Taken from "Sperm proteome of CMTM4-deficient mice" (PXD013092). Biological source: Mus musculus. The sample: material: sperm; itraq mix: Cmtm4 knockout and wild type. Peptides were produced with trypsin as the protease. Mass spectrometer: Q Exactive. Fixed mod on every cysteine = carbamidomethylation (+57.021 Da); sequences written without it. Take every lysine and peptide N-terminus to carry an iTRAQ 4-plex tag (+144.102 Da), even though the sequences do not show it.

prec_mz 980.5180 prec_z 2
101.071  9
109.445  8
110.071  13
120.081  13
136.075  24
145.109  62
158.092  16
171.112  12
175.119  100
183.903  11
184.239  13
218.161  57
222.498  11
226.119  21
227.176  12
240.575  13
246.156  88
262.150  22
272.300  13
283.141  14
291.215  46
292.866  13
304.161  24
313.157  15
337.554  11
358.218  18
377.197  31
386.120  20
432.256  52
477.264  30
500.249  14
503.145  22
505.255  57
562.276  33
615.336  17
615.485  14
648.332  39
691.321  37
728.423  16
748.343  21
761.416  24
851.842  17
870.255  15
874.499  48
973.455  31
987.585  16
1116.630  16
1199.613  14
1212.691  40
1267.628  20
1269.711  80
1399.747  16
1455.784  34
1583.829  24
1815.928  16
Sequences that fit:
#1 TMQGEGPQLLLSEAVSR (confidence 99%)
Formula: C80[13C]3H142N23[15N]O28S; Mass error: -0.1 ppm; Intensity explained: 71%; Bond coverage: 14 of 16; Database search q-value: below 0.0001; Source protein: Large proline-rich protein BAG6 (Bag6, Q9Z1R2); Neutral mass: 1959.021 Da; Residues whose order the peaks leave open: P7-Q8, A14-V15
Marked peaks: immonium Q (101.071), tag ion (145.109), y1-NH3 (158.092), internal AV (171.112), y1 (175.119), a1 (218.161), internal PQ (226.119), internal LL (227.176), b1 (246.156), y2 (262.150), internal GPQ (283.141), b2 (377.197), y4 (432.256), a3 (477.264), b3 (505.255), b4 (562.276), y6 (648.332), b5 (691.321), b6 (748.343), y7 (761.416), y8 (874.499), b8 (973.455), y9 (987.585), b10 (1199.613), y11 (1212.691), y12 (1269.711), b12 (1399.747), y14 (1455.784), y15 (1583.829)